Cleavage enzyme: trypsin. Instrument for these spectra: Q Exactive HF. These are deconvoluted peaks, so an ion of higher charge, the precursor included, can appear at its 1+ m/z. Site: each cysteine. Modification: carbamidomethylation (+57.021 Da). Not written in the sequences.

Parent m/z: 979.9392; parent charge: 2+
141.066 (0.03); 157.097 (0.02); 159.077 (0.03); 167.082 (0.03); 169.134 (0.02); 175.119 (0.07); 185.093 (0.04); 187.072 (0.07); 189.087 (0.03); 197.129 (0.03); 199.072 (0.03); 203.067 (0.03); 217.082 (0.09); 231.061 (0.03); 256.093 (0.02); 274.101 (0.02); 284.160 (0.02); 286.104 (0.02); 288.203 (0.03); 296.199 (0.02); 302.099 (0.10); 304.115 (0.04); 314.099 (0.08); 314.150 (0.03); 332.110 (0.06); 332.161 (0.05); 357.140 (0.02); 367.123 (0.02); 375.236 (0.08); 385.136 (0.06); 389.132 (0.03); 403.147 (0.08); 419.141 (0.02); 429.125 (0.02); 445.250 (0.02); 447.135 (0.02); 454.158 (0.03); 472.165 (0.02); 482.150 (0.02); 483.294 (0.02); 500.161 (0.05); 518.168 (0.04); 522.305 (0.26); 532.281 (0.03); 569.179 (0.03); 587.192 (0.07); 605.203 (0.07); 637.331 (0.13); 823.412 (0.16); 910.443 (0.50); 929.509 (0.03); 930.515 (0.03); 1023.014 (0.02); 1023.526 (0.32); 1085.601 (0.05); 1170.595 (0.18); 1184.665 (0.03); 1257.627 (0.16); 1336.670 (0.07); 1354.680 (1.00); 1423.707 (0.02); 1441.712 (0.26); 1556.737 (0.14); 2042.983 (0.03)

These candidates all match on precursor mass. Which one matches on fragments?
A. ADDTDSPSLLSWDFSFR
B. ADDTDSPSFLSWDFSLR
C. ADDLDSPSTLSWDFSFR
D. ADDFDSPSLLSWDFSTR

Result: B, ADDTDSPSFLSWDFSLR. b and y ions matched in the spectrum: 11 for A, 18 for B, 3 for C and 3 for D.

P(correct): 99%
Explained peaks: 175.12 [y1] | 288.20 [y2] | 375.24 [y3] | 522.31 [y4] | 637.33 [y5] | 823.41 [y6] | 910.44 [y7] | 1023.53 [y8] | 1170.60 [y9] | 1257.63 [y10] | 1354.68 [y11] | 1441.71 [y12] | 1556.74 [y13] | 187.07 [b2] | 302.10 [b3] | 403.15 [b4] | 518.17 [b5] | 605.20 [b6] | 1336.67 [y11-H2O] | 1423.71 [y12-H2O] | 385.14 [b4-H2O] | 500.16 [b5-H2O] | 587.19 [b6-H2O] | 159.08 [a2] | 274.10 [a3] | 157.10 [internal SP-CO] | 167.08 [internal SP-H2O] | 185.09 [internal SP] | 189.09 [internal DT-CO] | 199.07 [internal DT-H2O] | 203.07 [internal DS] | 217.08 [internal DT] | 231.06 [internal DD] | 286.10 [internal TDS-H2O] | 304.12 [internal TDS] | 314.10 [internal DDT-H2O] | 314.15 [internal PSF-H2O] | 332.11 [internal DDT] | 332.16 [internal PSF] | 419.14 [internal DTDS] | 447.14 [internal DDTD] | 532.28 [internal PSFLS]